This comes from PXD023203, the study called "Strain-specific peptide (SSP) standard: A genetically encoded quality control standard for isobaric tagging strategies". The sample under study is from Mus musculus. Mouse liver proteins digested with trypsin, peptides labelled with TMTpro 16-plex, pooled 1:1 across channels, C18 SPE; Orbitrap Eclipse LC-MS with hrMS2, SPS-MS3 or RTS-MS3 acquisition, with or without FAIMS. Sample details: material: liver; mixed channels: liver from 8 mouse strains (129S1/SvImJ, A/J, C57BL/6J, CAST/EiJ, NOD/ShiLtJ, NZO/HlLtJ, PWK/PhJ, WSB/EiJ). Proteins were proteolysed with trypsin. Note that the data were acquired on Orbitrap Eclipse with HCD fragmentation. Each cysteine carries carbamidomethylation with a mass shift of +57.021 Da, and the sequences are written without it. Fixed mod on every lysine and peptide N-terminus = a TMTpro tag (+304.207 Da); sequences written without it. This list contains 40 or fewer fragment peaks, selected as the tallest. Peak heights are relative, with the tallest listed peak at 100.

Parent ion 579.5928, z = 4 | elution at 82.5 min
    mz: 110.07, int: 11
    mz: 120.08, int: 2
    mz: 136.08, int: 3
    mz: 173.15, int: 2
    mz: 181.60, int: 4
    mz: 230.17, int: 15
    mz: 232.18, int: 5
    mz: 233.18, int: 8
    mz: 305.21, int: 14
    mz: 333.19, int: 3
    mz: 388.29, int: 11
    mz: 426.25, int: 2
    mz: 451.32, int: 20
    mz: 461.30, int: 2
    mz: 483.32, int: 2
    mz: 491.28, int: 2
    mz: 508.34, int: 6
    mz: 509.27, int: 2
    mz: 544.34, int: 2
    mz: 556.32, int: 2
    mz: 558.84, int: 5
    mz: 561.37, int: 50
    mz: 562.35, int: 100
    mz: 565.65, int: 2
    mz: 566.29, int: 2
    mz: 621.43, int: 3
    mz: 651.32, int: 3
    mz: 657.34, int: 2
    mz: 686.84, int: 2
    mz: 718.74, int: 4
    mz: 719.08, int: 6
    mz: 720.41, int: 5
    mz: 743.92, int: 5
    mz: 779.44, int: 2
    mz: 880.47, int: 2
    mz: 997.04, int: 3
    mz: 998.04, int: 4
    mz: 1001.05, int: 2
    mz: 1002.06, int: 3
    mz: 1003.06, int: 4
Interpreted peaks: 451.32 is y1, 508.34 is y2, 621.43 is y3, 483.32 is b3²⁺, 743.92 is b8²⁺, 779.44 is b9²⁺, 565.65 is b10³⁺, 110.07 is H immonium, 305.21 is intact tag
Candidate peptides: {"KLDEAVAEAHLGK with a sodium ion in place of a proton (+21.982 Da); the site is not settled": "90%"}
Precursor neutral mass: 2314.342 Da